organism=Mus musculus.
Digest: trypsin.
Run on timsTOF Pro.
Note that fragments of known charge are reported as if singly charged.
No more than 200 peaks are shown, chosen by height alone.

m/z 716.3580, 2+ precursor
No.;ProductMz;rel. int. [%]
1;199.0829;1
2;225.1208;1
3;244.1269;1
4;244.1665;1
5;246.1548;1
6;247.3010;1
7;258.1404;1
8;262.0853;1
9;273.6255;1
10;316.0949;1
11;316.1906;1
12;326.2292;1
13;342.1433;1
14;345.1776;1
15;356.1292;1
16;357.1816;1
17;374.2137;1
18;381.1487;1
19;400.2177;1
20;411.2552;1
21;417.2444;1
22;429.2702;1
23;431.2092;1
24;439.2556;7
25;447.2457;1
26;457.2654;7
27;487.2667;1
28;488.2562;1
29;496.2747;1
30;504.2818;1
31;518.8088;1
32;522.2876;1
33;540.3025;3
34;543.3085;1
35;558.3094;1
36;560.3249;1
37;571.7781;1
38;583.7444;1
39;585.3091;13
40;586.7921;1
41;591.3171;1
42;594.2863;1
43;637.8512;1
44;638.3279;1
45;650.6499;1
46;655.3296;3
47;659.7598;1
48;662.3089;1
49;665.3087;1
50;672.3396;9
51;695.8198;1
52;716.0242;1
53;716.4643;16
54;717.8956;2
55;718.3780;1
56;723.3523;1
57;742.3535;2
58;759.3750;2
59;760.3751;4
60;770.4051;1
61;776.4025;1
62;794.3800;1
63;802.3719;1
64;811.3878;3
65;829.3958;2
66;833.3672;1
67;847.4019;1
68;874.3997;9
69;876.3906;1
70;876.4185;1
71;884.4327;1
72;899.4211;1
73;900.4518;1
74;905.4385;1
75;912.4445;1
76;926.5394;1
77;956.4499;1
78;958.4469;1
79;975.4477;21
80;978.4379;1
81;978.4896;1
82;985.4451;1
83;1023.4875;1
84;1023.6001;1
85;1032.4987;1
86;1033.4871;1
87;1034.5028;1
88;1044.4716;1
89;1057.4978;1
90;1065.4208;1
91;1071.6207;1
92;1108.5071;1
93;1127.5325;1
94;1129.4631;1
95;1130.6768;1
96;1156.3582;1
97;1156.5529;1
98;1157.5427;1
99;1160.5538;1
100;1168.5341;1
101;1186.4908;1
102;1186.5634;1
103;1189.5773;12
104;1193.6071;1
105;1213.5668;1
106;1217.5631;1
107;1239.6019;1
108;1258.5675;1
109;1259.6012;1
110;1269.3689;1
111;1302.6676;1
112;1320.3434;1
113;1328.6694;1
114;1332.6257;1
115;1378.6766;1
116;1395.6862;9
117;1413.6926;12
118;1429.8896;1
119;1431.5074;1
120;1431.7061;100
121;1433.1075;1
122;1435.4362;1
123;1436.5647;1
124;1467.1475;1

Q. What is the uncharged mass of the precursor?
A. It comes to 1430.701 Da, via (m/z − 1.00728) × 2.

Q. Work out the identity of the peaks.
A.
- 1431.71: prec
- 975.45: y9
- 585.31: y5
- 1189.58: y10
- 874.40: y8
- 672.34: y6
- 457.27: b3
- 439.26: b3-H2O
- 760.38: b6
- 655.33: b5-H2O
- 540.30: b4-H2O
- 759.38: y7
- 829.40: b7-H2O
- 742.35: b6-H2O
- 847.40: b7
- 1302.67: y11
- 558.31: b4
- 429.27: a3
- 246.15: y2
- 488.26: y4
- 1186.56: b10
- 225.12: b2-H2O
- 374.21: y3

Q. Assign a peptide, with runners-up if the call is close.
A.
#1 ELK[+86.0368]TDSSPNQAR 90%

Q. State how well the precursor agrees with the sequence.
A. Since the calculated m/z is 716.3573, the error works out to +0.9 ppm.

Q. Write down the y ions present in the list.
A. y2, y3, y4, y5, y6, y7, y8, y9, y10 and y11.

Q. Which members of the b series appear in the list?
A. b3, b4, b6, b7 and b10.